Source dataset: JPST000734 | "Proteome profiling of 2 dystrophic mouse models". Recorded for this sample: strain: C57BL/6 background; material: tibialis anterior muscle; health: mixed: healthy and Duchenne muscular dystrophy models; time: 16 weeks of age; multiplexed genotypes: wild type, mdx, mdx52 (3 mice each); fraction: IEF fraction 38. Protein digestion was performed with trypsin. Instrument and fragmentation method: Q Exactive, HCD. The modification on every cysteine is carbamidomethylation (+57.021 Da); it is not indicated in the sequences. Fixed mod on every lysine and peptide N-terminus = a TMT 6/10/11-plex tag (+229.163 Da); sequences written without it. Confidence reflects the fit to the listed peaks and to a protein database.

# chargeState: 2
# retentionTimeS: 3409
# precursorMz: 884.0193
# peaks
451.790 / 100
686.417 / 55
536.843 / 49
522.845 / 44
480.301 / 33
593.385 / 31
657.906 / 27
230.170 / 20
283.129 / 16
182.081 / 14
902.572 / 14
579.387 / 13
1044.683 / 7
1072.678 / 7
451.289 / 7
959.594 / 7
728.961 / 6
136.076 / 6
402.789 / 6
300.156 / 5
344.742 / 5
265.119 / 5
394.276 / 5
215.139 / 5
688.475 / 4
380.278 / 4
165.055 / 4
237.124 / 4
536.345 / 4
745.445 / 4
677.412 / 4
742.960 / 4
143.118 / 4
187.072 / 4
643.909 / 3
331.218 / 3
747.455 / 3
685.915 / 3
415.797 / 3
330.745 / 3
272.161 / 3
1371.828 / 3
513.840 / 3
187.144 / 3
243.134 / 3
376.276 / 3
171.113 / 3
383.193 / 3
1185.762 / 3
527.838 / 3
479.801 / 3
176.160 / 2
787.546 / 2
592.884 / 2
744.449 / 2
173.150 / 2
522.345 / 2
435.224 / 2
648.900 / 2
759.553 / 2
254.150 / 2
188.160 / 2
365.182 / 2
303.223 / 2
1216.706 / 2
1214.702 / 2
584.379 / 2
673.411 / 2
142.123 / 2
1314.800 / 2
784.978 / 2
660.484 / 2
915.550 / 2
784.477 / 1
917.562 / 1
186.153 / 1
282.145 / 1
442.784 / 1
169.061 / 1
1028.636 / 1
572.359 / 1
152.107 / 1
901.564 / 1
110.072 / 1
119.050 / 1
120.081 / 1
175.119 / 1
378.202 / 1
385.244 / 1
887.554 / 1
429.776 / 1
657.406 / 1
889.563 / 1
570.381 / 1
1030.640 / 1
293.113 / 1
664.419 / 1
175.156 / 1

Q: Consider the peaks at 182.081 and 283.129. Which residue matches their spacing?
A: The separation is 101.048, consistent with threonine (T) at residue mass 101.048.

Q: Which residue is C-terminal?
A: The residue is tyrosine (Y).

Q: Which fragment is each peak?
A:
* 686.417 = b9^2
* 536.843 = b6^2
* 593.385 = b7^2
* 657.906 = b8^2
* 230.170 = intact tag
* 283.129 = y2
* 182.081 = y1
* 902.572 = b4
* 1044.683 = a6
* 1072.678 = b6
* 959.594 = b5
* 136.076 = immonium Y
* 300.156 = internal-LEG
* 265.119 = y2-H2O
* 215.139 = internal-LT
* 688.475 = b2
* 677.412 = b9-H2O^2
* 742.960 = b10^2
* 143.118 = internal-GL-CO
* 187.072 = internal-EG
* 331.218 = b1
* 272.161 = internal-GLT
* 1371.828 = b9
* 187.144 = internal-LT-CO
* 243.134 = internal-LE
* 171.113 = internal-GL
* 1185.762 = b7
* 527.838 = b6-H2O^2
* 787.546 = b3
* 435.224 = y4-H2O
* 648.900 = b8-H2O^2
* 759.553 = a3
* 254.150 = internal-GLT-H2O
* 303.223 = a1
* 584.379 = b7-H2O^2
* 1314.800 = b8
* 784.978 = b11-H2O^2 M+1
* 660.484 = a2
* 784.477 = b11-H2O^2
* 282.145 = internal-LEG-H2O
* 169.061 = internal-EG-H2O
* 572.359 = internal-KVD
* 378.202 = y3-H2O

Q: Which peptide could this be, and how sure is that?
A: TKVDGLLEGLTY
Probability: 0.99

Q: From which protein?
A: Titin (Ttn, A2ASS6), residues 16750 to 16761.